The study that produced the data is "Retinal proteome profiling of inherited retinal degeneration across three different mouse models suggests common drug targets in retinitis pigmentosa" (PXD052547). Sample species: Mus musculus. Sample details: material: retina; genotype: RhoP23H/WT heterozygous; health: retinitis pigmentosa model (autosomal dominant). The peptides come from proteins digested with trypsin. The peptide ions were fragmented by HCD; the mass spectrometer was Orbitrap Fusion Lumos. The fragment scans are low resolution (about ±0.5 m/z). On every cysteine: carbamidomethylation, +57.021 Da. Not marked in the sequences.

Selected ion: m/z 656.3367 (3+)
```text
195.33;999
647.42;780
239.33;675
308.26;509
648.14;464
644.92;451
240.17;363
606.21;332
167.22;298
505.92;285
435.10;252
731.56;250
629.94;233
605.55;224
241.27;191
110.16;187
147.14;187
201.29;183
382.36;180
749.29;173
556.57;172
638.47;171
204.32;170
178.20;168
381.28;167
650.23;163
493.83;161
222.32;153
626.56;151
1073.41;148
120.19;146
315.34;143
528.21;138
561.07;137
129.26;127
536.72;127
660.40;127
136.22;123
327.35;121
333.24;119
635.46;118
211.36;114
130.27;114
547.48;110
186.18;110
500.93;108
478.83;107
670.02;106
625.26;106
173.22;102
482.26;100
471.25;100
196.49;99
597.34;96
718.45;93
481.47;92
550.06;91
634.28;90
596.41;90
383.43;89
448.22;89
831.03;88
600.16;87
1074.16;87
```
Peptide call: GHLYGTSVNAVHAVLDEGK (almost certain, 99%)
Mods: none | Formula: C86H135N25O28 | Precursor error: -1.3 ppm | Cleavages seen: 14 of 18 | Protein's organism: Mus musculus | Measured neutral mass: 1965.988 Da | Order taken from the database: G1-H2, V8-A10, V14-L15
Ion assignments:
195.33 → b(2)
308.26 → b(3)
167.22 → a(2) or y(3)^2+
435.10 → y(8)^2+
731.56 → y(7)
110.16 → imm(H)
147.14 → y(1)
749.29 → y(15)^2+
204.32 → y(2)
626.56 → y(12)^2+
315.34 → b(6)^2+ or y(3)-H2O
528.21 → b(5)
129.26 → y(1)-H2O
660.40 → y(6)
136.22 → imm(Y)
333.24 → y(3)
186.18 → y(2)-H2O
500.93 → b(10)^2+
670.02 → y(13)^2+
471.25 → b(4)
448.22 → y(4)